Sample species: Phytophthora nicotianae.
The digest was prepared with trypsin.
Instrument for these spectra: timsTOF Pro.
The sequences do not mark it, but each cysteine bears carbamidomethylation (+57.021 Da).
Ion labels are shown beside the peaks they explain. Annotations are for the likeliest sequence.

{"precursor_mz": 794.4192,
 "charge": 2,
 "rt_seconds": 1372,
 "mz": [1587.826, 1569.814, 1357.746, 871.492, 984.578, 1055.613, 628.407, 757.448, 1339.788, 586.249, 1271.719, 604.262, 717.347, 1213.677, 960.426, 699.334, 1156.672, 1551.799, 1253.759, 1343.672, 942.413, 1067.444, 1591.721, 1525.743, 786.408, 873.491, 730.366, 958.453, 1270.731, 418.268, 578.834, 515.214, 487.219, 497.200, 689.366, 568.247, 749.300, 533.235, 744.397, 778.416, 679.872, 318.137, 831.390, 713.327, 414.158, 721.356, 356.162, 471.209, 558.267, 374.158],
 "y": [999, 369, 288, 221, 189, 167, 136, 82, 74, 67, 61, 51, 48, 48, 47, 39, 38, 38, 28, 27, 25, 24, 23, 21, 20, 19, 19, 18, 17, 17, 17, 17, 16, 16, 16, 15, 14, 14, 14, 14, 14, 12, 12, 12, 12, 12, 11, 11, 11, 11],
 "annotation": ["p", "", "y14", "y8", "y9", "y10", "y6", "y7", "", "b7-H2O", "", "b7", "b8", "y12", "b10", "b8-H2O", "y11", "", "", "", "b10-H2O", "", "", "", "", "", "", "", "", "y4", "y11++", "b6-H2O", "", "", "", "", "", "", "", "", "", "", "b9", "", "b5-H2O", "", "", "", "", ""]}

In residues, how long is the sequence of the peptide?
The peptide has 16 residues.

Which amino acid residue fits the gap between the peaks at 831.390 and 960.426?
A residue mass of 129.043, that of glutamate (E), matches the observed gap of 129.036.

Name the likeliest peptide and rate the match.
* TESGGTALNEPLTAVK: almost certain, 99%